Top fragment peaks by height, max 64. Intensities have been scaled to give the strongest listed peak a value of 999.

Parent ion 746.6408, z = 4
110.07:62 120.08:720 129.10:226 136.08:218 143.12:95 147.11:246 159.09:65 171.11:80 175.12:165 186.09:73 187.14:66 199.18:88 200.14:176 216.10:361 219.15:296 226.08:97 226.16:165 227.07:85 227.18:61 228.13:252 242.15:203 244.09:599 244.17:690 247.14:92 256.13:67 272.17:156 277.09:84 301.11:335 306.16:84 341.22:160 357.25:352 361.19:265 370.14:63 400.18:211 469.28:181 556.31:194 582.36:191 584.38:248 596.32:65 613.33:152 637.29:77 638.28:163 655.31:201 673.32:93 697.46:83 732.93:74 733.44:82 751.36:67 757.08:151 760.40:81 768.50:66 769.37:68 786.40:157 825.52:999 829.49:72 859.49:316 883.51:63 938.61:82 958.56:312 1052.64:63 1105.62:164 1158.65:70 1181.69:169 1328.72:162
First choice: NEGVSSVLLGASNADQLM(ox)ENIGAIQVLPK
Posterior probability: 0.99
Formula: C127H215N35O45S; Mass error: +0.3 ppm; Taxon: Homo sapiens; Residues the ladder does not order: N1-E2, S5-V7, L9-L17, Q25-V26
What each peak is:
- y(1)-H2O, 129.10
- LG-CO internal, 143.12
- y(1), 147.11
- LG internal, 171.11
- NA internal, 186.09
- LL-CO internal, 199.18
- NI-CO internal, 200.14
- a(2), 216.10
- b(2)-H2O, 226.08
- y(2)-H2O, 226.16
- b(2)-NH3, 227.07
- LL internal, 227.18
- NI internal, 228.13
- QL internal, 242.15
- b(2), 244.09
- y(2), 244.17
- M(ox)E internal, 277.09
- b(3), 301.11
- IQV internal, 341.22
- y(3), 357.25
- b(4), 400.18
- y(5), 584.38
- b(7)-H2O, 655.31
- b(7), 673.32
- y(6), 697.46
- y(7), 768.50
- b(8)-NH3, 769.37
- b(8), 786.40
- y(8), 825.52
- y(9), 938.61
- y(10), 1052.64
- y(11), 1181.69
- y(12), 1328.72

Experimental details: Conditions of this sample: material: SDS-PAGE gel band of immunoprecipitate; treatment: immunoprecipitation with monoclonal antibody; extract: antibody pull-down, in-gel digest. The sample was digested using trypsin. Acquired with HCD fragmentation.